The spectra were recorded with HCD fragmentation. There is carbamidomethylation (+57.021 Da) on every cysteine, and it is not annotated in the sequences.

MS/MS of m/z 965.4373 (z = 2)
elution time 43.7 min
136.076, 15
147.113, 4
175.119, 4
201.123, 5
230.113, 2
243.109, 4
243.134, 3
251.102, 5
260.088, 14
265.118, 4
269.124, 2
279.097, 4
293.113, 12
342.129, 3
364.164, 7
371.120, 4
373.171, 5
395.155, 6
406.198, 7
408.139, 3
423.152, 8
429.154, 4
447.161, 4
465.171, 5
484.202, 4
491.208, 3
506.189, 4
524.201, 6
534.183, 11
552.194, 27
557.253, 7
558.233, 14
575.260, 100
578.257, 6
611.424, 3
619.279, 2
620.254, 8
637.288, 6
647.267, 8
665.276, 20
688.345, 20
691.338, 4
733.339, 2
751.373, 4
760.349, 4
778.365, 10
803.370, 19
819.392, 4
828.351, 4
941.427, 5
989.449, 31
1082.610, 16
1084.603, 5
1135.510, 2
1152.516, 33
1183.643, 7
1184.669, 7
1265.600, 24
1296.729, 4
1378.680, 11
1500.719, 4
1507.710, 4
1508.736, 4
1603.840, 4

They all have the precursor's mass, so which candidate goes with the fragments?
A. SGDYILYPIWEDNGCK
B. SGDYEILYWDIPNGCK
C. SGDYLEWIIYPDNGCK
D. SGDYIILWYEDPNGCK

B, namely SGDYEILYWDIPNGCK.

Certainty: confident, 99%
Marked peaks:
147.113 y1
364.164 y3
575.260 y5
688.345 y6
803.370 y7
989.449 y8
1152.516 y9
1265.600 y10
1378.680 y11
1507.710 y12
260.088 b3
423.152 b4
552.194 b5
665.276 b6
778.365 b7
941.427 b8
558.233 y5-17
534.183 b5-18
647.267 b6-18
760.349 b7-18
395.155 a4
524.201 a5
243.134 internal EI
251.102 internal DY-28
265.118 internal YE-28
269.124 internal PNG
279.097 internal DY
293.113 internal YE
406.198 internal YEI
408.139 internal DYE
429.154 internal PNGC
578.257 internal LYWD
136.076 immonium Y